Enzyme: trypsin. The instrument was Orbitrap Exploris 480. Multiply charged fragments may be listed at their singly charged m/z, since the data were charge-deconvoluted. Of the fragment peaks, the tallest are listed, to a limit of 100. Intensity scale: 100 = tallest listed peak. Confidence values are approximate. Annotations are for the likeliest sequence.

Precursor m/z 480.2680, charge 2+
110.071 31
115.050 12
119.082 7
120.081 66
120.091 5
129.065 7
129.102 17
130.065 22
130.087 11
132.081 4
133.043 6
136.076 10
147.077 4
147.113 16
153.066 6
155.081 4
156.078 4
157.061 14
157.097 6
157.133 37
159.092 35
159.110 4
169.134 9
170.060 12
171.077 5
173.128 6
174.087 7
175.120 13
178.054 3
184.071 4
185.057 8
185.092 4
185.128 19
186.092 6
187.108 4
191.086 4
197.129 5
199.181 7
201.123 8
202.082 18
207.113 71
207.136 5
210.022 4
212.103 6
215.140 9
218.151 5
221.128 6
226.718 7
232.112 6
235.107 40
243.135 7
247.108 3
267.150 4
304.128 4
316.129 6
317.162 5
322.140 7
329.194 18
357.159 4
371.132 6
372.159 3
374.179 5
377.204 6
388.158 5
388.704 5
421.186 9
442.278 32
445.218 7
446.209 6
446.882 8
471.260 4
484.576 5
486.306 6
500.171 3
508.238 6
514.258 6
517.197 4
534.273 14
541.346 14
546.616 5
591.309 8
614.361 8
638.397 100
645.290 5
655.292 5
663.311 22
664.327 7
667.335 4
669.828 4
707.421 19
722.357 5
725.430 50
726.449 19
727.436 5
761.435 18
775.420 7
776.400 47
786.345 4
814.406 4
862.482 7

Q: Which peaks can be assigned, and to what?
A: Imm-F = 120.081 | y1 = 175.120 | a2 = 207.113 | b2 = 235.107 | b3-H2O = 304.128 | b3 = 322.140 | y3 = 329.194 | y4 = 442.278 | precursor-H2O 2+ = 471.260 | y5 = 541.346 | y6 = 638.397 | y7-H2O = 707.421 | y7 = 725.430

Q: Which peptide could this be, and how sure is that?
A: SFSPVLGPR
Confidence in the match: 99%

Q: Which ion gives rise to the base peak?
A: m/z 638.397 is assigned as y6, that is, the last 6 residues (PVLGPR), charge 1+.

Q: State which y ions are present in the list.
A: y1, y3, y4, y5, y6 and y7.

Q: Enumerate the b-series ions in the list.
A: b2 and b3.